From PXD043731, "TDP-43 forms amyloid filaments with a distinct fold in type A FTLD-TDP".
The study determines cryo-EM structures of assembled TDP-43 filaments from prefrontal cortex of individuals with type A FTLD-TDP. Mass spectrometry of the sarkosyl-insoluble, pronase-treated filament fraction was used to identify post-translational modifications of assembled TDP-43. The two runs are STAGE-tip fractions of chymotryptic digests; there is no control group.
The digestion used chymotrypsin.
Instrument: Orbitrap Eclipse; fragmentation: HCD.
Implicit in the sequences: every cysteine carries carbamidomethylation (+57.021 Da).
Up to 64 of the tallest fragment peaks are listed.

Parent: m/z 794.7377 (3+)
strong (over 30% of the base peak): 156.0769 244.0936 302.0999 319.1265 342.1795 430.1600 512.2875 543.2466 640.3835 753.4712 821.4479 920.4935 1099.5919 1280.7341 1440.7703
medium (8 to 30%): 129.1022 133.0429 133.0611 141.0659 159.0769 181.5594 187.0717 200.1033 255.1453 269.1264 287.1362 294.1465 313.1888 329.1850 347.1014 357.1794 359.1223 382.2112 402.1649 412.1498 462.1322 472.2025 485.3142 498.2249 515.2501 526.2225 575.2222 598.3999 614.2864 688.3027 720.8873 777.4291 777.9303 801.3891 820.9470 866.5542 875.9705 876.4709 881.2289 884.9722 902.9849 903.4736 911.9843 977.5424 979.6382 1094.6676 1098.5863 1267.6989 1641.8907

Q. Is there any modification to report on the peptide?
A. Negative.

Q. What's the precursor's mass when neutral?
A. A neutral mass of 2381.191 Da follows from (m/z − 1.00728) × 3.

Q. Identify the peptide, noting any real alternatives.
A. ADDQIAQSLCGEDLIIKGISVH
Assignment confidence: confident

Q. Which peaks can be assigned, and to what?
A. {"Imm-C(cam)": 133.0429, "y1": 156.0769, "a2": 159.0769, "b2": 187.0717, "int(AQ)": 200.1033, "int(DQ)": 244.0936, "y2": 255.1453, "int(AQS-18)": 269.1264, "int(AQS)": 287.1362, "b3": 302.0999, "int(QIA)": 313.1888, "int(QSL)": 329.1850, "y3": 342.1795, "int(DQI)": 357.1794, "int(DDQ)": 359.1223, "a4": 402.1649, "b4-18": 412.1498, "b4": 430.1600, "int(CGED)": 462.1322, "y5": 512.2875, "a5": 515.2501, "b5-17": 526.2225, "b5": 543.2466, "b6": 614.2864, "y6": 640.3835, "y13^2+": 720.8873, "y7": 753.4712, "y14^2+": 777.4291, "y14^2+ 13C": 777.9303, "y15^2+": 820.9470, "y15^2+ 13C": 821.4479, "y8": 866.5542, "y16-18^2+": 875.9705, "y16-17^2+": 876.4709, "y16^2+": 884.9722, "y17-17^2+": 911.9843, "y17^2+": 920.4935, "y9": 979.6382, "y10": 1094.6676, "y20^2+": 1098.5863, "y12": 1280.7341, "y13": 1440.7703}